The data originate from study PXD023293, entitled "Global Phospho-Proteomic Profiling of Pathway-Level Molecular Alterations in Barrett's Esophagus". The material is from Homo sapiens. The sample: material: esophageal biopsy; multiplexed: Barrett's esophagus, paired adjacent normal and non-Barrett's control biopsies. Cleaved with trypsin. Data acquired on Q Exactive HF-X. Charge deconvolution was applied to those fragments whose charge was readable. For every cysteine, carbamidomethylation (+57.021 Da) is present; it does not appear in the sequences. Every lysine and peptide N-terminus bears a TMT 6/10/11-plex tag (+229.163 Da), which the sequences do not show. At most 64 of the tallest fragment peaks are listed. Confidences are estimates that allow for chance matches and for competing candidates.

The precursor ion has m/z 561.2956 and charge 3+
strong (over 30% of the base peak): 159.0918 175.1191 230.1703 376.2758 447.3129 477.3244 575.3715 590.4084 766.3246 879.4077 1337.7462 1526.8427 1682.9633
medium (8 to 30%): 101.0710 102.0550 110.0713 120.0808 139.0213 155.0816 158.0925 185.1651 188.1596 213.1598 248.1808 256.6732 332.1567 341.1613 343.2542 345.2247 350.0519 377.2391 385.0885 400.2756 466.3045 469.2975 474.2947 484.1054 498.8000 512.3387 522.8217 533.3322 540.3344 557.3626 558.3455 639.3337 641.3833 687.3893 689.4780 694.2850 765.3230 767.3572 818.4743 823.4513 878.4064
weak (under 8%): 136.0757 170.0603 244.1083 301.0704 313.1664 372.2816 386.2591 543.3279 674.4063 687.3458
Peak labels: 376.28 y1 +K, 447.31 y2 +A, 575.37 y3 +Q, 818.47 y5 +GW, 400.28 b2 +GL, 767.36 b5 +S(ph)AE, 557.36 y3-H2O, 558.35 y3-NH3, 469.30 b3-H3PO4, 540.33 b4-H3PO4, 823.45 b7-H3PO4, 372.28 a2, 341.16 PGW internal, 101.07 immonium Q, 102.06 immonium E, 159.09 immonium W, 230.17 cleaved tag
Putative peptide: GLS(ph)AEPGWQAK
Assignment confidence: probable
Formula: C67[13C]8H119N16[15N]2O23P
Error: +0.4 ppm
Bonds covered: 6 of 10
Source protein: Chromogranin-A (CHGA, P10645)
Position in protein: 216-226
Species: Homo sapiens
Observed mass: 1680.865 Da
Stretches of unproven order: G1-L2, S3-E5, G7-W8